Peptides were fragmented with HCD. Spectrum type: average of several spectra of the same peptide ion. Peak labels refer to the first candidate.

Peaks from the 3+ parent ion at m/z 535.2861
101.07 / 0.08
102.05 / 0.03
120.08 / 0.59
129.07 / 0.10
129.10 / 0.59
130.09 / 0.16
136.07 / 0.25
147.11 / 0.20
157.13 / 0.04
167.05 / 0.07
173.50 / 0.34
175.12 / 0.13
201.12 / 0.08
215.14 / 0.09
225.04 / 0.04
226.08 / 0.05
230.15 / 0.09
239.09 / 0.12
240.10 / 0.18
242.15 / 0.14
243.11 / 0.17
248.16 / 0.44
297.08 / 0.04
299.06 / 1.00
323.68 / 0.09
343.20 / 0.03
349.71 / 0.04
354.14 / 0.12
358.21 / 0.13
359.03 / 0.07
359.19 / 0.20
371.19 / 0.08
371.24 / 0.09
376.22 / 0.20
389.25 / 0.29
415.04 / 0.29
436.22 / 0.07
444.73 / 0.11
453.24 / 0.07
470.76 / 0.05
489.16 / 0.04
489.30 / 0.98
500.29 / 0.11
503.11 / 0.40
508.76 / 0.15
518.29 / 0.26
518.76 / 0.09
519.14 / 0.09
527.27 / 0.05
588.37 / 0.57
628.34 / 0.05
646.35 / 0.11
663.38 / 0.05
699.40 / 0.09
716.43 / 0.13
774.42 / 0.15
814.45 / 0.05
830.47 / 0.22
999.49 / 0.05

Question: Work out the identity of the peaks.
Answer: 147.11: y1 +K; 248.16: y2 +T; 376.22: y3 +Q; 489.30: y4 +L; 588.37: y5 +V; 716.43: y6 +Q; 830.47: y7 +N; 129.10: y1-H2O; 130.09: y1-NH3; 230.15: y2-H2O; 358.21: y3-H2O; 359.19: y3-NH3; 699.40: y6-NH3; 349.71: y6-H2O(2+); 470.76: y8-H2O(2+); 101.07: a1; 242.15: internal LQ; 243.11: internal QN; 343.20: internal LQT; 371.19: internal LEQ; 102.05: imm(E); 120.08: imm(F)

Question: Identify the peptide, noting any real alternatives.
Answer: QFLEQQNQVLQTK
Certainty: almost certain

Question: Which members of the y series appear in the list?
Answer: y1, y2, y3, y4, y5, y6 and y7.

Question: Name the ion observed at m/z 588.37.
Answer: m/z 588.37 is labelled y5, which refers to the last 5 residues (VLQTK), charge 1+.